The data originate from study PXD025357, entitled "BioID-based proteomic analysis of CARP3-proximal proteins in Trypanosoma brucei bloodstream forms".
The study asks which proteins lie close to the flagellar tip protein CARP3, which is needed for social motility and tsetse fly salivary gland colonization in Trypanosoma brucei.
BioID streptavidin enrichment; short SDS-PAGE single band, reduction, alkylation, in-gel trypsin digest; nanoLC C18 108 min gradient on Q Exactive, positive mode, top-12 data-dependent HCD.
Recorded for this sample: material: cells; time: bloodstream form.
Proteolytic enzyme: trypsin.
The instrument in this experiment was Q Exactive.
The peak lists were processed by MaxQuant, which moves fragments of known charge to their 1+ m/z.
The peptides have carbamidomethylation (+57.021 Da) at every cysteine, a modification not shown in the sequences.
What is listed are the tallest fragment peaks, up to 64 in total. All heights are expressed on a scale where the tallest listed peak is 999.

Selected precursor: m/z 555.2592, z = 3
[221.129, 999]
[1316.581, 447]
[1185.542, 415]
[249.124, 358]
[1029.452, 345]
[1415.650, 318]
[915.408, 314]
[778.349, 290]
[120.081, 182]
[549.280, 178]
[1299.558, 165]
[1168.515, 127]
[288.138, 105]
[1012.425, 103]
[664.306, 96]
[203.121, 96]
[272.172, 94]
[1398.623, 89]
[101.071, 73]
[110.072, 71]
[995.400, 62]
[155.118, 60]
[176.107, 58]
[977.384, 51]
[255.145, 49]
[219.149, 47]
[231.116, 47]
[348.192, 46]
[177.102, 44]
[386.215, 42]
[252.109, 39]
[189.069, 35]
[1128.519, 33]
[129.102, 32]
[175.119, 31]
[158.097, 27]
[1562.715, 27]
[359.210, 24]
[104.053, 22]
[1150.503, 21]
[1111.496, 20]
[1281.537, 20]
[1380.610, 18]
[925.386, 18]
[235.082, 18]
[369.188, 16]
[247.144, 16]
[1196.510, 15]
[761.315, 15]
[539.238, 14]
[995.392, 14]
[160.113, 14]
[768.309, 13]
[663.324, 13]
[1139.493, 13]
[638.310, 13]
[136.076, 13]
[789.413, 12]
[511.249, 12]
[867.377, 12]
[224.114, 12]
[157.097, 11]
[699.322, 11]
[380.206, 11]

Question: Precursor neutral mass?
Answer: It comes to 1662.756 Da, via (m/z − 1.00728) × 3.

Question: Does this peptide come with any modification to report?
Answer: No, nothing to report.

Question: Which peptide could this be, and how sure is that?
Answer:
1) TFVMGVNHNDYNPR (0.99)

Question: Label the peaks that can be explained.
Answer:
- 104.053: Imm-M
- 110.072: Imm-H
- 120.081: Imm-F
- 129.102: int(GV-CO)
- 136.076: Imm-Y
- 157.097: int(GV)
- 175.119: y1
- 189.069: int(MG)
- 219.149: int(FV-CO)
- 221.129: a2
- 224.114: int(NH-CO)
- 231.116: b2-H2O
- 247.144: int(FV)
- 249.124: b2
- 252.109: int(NH)
- 255.145: y2-NH3
- 272.172: y2
- 288.138: int(VMG)
- 348.192: b3
- 369.188: y3-NH3
- 386.215: y3
- 549.280: y4
- 664.306: y5
- 699.322: y12-H2O^2
- 761.315: y6-NH3
- 778.349: y6
- 915.408: y7
- 1012.425: y8-NH3
- 1029.452: y8
- 1111.496: y9-NH3
- 1128.519: y9
- 1168.515: y10-NH3
- 1185.542: y10
- 1299.558: y11-NH3
- 1316.581: y11
- 1398.623: y12-NH3
- 1415.650: y12
- 1562.715: y13

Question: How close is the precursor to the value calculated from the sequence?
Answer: The error is -0.9 ppm relative to the theoretical m/z of 555.2597.